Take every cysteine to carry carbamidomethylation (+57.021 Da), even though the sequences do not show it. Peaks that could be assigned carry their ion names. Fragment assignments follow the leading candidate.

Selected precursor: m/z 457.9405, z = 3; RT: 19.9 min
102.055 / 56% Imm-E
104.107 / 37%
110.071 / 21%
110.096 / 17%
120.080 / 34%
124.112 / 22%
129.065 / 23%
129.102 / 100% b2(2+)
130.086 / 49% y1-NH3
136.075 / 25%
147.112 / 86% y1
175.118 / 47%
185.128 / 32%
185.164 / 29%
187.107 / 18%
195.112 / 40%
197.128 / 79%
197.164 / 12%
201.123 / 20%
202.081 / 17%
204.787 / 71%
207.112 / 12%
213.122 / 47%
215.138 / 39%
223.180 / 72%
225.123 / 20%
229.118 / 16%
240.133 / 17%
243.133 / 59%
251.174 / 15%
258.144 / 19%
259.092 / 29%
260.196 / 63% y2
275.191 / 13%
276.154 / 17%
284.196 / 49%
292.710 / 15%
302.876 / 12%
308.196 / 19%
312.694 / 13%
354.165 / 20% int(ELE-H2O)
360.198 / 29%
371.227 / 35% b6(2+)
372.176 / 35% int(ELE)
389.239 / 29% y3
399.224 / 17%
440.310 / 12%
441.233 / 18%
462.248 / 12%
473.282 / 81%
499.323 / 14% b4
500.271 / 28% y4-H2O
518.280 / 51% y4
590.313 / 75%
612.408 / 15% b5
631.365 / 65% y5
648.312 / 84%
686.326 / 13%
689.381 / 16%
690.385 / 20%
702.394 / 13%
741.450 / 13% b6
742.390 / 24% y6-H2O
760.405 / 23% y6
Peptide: KKLELELEELK, very strong, 99%
Mods: none
Elemental formula: C62H110N14O20
Intensity explained: 33%
Bond coverage: 8 of 10
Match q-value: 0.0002
Organism: Mus musculus
Measured neutral mass: 1370.800 Da
Residues the ladder does not order: L3-E4

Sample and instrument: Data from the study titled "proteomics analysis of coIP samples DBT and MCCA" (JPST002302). The sample comes from Mus musculus. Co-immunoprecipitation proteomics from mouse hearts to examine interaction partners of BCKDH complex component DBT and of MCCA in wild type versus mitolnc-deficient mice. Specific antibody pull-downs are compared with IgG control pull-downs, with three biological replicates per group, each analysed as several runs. Experimental condition: genotype: wild type; treatment: anti-MCCA antibody pull-down. Proteins were cut into peptides with trypsin. Instrument used: Q Exactive. Fragmentation used: HCD.